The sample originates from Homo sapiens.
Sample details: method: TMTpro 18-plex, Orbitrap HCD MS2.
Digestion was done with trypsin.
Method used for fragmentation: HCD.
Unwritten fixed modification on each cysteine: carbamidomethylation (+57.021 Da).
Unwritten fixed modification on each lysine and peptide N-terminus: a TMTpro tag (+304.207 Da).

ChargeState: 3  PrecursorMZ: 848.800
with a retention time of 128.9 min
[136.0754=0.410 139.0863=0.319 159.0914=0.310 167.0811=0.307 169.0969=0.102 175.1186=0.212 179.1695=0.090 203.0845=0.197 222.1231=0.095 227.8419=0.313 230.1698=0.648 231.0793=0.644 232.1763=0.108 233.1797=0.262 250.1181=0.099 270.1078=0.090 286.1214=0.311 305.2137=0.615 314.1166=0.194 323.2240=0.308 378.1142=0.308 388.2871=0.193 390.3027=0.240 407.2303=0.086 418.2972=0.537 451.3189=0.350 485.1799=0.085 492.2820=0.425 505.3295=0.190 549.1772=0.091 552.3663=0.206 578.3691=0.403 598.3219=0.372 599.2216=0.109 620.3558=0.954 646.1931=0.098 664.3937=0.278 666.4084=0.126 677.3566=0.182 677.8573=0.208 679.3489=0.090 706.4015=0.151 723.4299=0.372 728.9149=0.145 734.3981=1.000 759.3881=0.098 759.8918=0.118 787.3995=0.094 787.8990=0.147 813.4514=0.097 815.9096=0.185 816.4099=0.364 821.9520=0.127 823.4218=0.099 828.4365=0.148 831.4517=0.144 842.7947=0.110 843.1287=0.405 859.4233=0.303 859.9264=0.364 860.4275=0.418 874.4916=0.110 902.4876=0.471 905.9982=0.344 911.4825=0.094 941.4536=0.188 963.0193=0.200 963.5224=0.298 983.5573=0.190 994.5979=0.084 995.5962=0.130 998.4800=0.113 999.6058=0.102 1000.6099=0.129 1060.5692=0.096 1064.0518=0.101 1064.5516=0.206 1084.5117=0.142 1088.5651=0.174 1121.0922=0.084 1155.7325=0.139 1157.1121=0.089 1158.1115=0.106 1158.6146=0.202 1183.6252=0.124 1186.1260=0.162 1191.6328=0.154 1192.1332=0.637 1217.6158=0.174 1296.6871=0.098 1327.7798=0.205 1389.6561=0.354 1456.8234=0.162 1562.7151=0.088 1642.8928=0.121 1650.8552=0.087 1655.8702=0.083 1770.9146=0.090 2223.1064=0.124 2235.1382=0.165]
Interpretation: LSDNPAWEGDKGNTK (99%)
Formula: C93[13C]21H181N23[15N]6O35
Monoisotopic mass: 2543.3802 Da
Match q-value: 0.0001
From protein: Replication termination factor 2 (RTF2, Q9BY42)
Species: Homo sapiens
Neutral mass: 2543.378 Da
Residues the ladder does not order: G9-D10
Explained peaks: 159.0914 = W immonium, 305.2137 = intact tag, 390.3027 = a1, 418.2972 = b1, 451.3189 = y1, 505.3295 = b2, 552.3663 = y2, 578.3691 = y5++, 620.3558 = b3, 664.3937 = y7++, 666.4084 = y3, 706.4015 = y4-NH3, 723.4299 = y4, 728.9149 = y8++, 734.3981 = b4, 821.9520 = y9++, 831.4517 = b5, 842.7947 = parent-H2O+++, 843.1287 = parent-NH3+++, 874.4916 = a6, 902.4876 = b6, 905.9982 = y11++, 911.4825 = b11++, 963.0193 = y12++, 963.5224 = y12++ isotope, 1060.5692 = a7, 1064.0518 = y14++, 1064.5516 = y14++ isotope, 1088.5651 = b7, 1155.7325 = y5, 1217.6158 = b8, 1327.7798 = y7, 1389.6561 = b10, 1456.8234 = y8, 1642.8928 = y9